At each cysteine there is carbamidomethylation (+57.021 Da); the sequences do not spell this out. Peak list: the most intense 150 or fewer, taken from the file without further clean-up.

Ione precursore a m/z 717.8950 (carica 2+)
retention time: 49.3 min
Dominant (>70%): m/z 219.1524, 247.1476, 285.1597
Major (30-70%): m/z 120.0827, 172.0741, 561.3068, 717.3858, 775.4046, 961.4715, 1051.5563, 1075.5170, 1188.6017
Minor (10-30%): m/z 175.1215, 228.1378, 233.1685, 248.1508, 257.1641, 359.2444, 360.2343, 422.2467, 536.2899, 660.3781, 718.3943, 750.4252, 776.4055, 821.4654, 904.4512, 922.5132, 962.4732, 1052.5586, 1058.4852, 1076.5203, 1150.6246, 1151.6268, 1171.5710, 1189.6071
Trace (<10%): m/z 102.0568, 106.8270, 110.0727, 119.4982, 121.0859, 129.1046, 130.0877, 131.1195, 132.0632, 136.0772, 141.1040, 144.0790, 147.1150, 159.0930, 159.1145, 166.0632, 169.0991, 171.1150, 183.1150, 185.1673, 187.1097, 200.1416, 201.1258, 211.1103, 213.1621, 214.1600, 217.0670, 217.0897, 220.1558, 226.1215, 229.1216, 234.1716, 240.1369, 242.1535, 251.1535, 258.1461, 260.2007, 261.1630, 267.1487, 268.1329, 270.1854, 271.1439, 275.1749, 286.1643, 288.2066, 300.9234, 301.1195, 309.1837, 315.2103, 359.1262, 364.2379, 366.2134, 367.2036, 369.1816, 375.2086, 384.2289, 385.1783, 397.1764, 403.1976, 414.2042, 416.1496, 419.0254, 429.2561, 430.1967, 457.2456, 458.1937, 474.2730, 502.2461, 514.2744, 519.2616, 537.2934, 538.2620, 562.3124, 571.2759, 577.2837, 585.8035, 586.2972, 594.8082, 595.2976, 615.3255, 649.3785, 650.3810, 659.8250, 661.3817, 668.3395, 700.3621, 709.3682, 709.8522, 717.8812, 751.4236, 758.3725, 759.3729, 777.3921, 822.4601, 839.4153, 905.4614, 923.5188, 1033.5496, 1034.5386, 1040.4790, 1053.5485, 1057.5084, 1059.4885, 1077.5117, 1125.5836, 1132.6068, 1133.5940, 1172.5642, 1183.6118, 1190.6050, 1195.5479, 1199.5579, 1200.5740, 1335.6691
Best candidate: NGLVETATLNFQK 99%
Calculated monoisotopic mass: 1433.7514 Da | Matched intensity: 32% | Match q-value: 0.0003 | Taxon: Brochothrix thermosphacta | Measured neutral mass: 1433.775 Da
Ion assignments:
147.1150	y1
275.1749	y2
422.2467	y3
536.2899	y4
649.3785	y5
750.4252	y6
821.4654	y7
922.5132	y8
1051.5563	y9
1150.6246	y10
172.0741	b2
285.1597	b3
384.2289	b4
129.1046	y1-H2O
130.0877	y1-NH3
258.1461	y2-NH3
519.2616	y4-NH3
1033.5496	y9-H2O
1034.5386	y9-NH3
1132.6068	y10-H2O
1133.5940	y10-NH3
267.1487	b3-H2O
268.1329	b3-NH3
367.2036	b4-NH3
668.3395	b7-NH3
144.0790	a2
257.1641	a3
270.1854	int(GLV)
375.2086	int(LNF)
102.0568	immonium E
120.0827	immonium F
121.0859	immonium F iso1
286.1643	b3 iso1
537.2934	y4 iso1
650.3810	y5 iso1
751.4236	y6 iso1
923.5188	y8 iso1
1052.5586	y9 iso1
1151.6268	y10 iso1
Likely also present: VFLNGEDVSDAIR (2+, m/z 717.88): y1 175.1215, b2 247.1476, y2 288.2066, y3 359.2444, b3 360.2343, y4 474.2730, y5 561.3068, y6 660.3781, y7 775.4046, y8 904.4512, b9 961.4715, y10 1075.5170, y11 1188.6017, y12 1335.6691

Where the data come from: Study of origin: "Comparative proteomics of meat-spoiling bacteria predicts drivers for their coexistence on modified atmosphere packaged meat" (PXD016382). The sample: material: bacterial cells; medium: meat simulation medium; time: exponential growth phase. The peptides come from proteins digested with trypsin. Run on Q Exactive HF-X, fragmented with HCD.